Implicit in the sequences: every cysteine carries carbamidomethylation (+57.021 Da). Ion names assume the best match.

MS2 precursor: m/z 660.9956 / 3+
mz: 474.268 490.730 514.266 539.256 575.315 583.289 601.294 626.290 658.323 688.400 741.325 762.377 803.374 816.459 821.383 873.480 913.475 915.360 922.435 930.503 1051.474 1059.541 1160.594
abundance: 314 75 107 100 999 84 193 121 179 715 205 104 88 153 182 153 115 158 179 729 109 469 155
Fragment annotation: [(474.268, "y4"), (575.315, "y5"), (688.400, "y6"), (816.459, "y7"), (873.480, "y8"), (930.503, "y9"), (1059.541, "y10"), (1160.594, "y11"), (601.294, "b6"), (658.323, "b7"), (821.383, "b8"), (922.435, "b9"), (1051.474, "b10"), (913.475, "y9-NH3"), (583.289, "b6-H2O"), (803.374, "b8-H2O"), (514.266, "int. PPGYV")]
Peptide call: SPPGYVGYTEGGQLTEAVR
Assignment confidence: confident, 99%
Mods: none
Theoretical neutral mass: 1979.9589 Da
Precursor error: +3.1 ppm
Backbone bonds with an ion: 10 of 18
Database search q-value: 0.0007
Cleavage: one end was not made by the enzyme
Order not shown by the fragments: S1-V6, E16-R19

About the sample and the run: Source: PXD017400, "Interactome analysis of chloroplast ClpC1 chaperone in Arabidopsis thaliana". The sample is from Arabidopsis thaliana. Conditions of this sample: material: rosette leaf, StrepTactin affinity eluate. Proteins were cut into peptides with trypsin. Analysis was carried out on Q Exactive.